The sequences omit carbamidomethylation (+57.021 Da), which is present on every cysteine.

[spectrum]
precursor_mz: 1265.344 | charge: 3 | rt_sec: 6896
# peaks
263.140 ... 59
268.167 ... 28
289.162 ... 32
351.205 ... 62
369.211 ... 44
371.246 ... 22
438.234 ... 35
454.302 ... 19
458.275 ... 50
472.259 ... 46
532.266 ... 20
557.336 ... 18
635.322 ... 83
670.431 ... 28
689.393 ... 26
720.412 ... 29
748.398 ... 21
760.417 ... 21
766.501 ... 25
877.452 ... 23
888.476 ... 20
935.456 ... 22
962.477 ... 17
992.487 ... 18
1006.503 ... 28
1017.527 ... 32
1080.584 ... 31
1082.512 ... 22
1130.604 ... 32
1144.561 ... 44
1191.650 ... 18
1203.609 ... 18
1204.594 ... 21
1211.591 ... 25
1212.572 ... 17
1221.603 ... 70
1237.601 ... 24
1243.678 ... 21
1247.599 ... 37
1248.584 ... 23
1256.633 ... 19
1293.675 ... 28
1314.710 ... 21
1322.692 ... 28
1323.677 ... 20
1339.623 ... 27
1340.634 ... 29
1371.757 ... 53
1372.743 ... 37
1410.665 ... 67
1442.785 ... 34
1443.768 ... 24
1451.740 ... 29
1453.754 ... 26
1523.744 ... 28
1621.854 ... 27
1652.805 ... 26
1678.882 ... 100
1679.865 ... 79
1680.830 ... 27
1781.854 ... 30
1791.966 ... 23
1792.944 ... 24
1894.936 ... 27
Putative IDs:
1. LLVQLAQSQDDEIGDGTTGVVVLAGALLEQASNLLDK, 90%
Mods: none
Bond coverage: 10 of 36
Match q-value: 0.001
Protein's organism: Bombyx mori
Measured neutral mass: 3793.010 Da
Order not fixed by the main ion series: L1-Q4, L5-I13, G14-L23, A31-K37
Matched peaks: 1371.757 [y13]; 1442.785 [y14]; 1130.604 [y10]; 1017.527 [y9]; 1453.754 [b13]; 1243.678 [y11]; 760.417 [y7]; 1314.710 [y12]; 888.476 [y8]; 454.302 [b4]

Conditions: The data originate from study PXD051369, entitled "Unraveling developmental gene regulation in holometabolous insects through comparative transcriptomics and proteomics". The sample comes from Bombyx mori. Conditions of this sample: material: whole animal; time: pupa, day 3 post-pupation; stage: pupa. The proteins were cleaved with trypsin. MS2 spectra: HCD, acquired on Orbitrap Exploris 480.